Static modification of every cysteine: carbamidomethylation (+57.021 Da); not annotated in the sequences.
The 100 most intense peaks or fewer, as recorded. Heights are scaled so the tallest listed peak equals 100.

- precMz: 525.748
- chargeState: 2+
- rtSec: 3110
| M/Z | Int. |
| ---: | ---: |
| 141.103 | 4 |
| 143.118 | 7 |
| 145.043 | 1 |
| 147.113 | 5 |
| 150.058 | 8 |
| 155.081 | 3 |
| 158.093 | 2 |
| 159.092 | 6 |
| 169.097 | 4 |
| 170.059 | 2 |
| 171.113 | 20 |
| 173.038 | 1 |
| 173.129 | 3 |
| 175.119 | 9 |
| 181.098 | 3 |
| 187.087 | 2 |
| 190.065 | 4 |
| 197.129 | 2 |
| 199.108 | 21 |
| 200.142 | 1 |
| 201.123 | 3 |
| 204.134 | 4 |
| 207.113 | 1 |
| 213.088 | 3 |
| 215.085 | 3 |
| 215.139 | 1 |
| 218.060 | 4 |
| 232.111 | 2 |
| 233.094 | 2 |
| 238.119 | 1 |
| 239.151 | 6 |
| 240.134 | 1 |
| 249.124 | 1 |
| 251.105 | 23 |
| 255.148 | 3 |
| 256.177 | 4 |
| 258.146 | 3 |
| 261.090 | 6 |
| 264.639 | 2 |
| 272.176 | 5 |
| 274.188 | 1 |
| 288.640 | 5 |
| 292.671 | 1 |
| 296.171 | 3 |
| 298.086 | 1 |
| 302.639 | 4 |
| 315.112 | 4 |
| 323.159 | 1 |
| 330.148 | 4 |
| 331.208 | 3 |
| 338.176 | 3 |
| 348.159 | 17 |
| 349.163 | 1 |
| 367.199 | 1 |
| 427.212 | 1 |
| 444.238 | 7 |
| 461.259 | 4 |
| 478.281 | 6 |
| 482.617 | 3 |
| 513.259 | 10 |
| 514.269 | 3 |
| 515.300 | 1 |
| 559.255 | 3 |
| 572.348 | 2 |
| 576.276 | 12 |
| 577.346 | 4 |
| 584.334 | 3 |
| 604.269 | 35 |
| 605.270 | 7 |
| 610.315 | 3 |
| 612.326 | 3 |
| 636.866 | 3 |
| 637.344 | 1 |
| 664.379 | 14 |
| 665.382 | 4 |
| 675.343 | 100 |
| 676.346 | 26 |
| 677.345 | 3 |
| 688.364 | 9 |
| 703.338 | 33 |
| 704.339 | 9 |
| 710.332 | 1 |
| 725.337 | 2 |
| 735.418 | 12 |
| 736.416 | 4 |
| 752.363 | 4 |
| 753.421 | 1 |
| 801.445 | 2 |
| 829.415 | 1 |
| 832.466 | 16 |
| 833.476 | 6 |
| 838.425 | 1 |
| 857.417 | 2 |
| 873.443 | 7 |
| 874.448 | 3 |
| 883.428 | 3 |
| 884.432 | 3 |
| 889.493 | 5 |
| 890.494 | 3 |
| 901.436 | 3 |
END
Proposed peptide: VRGMCVPTM
How sure: high, 99%
PTMs: only the fixed ones
Calculated monoisotopic mass: 1049.4820 Da
Matched intensity: 52%
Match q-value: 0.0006
Observed mass: 1049.481 Da
Stretches of unproven order: V1-R2, G3-M4
Peak labels:
150.058	y1
233.094	y2-H2O
239.151	b2-NH3
251.105	y2
256.177	b2
296.171	b3-NH3
302.639	b5++
330.148	y3-H2O
348.159	y3
349.163	y3 iso1
427.212	b4-NH3
444.238	b4
576.276	a5
604.269	b5
605.270	b5 iso1
675.343	a6
676.346	a6 iso1
677.345	a6 iso2
703.338	b6
704.339	b6 iso1
873.443	a8
874.448	a8 iso1
883.428	b8-H2O
884.432	b8-H2O iso1
901.436	b8

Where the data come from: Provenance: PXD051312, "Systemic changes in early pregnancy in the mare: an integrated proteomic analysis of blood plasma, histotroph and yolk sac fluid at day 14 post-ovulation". Organism(s): Equus caballus. Proteins were subjected to digestion with trypsin. Ions fragmented via HCD.